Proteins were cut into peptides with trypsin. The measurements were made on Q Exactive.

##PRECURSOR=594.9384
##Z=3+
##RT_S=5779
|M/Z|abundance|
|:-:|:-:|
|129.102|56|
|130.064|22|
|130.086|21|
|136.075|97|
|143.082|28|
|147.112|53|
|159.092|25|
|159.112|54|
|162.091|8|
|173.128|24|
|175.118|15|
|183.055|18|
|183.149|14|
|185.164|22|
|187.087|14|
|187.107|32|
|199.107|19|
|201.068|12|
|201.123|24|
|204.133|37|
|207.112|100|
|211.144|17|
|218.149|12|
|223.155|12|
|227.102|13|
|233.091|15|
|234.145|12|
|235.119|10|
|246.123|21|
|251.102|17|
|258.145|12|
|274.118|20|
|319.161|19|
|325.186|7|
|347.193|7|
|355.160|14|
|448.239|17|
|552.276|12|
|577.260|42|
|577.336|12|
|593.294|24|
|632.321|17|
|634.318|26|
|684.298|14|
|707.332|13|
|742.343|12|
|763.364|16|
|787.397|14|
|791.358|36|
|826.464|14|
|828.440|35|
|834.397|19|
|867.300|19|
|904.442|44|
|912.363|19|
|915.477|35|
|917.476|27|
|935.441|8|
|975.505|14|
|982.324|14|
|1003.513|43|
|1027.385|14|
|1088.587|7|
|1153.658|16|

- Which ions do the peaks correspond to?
  * 129.102 = y1-H2O
* 130.086 = y1-NH3
* 147.112 = y1
* 159.092 = W immonium
* 207.112 = a2
* 258.145 = y2-H2O
* 347.193 = y3
* 448.239 = y4
* 634.318 = y5
* 763.364 = y6
* 834.397 = y7
* 935.441 = y8

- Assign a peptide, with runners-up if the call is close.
  SFTDHM[Oxidation]LTAEWTAEK
How sure: 0.99

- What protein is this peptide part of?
  Branched-chain-amino-acid aminotransferase, cytosolic (BAT2, P47176), residues 33 to 47.

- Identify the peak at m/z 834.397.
  That peak, m/z 834.397, is y7: the last 7 residues (AEWTAEK), charge 1+.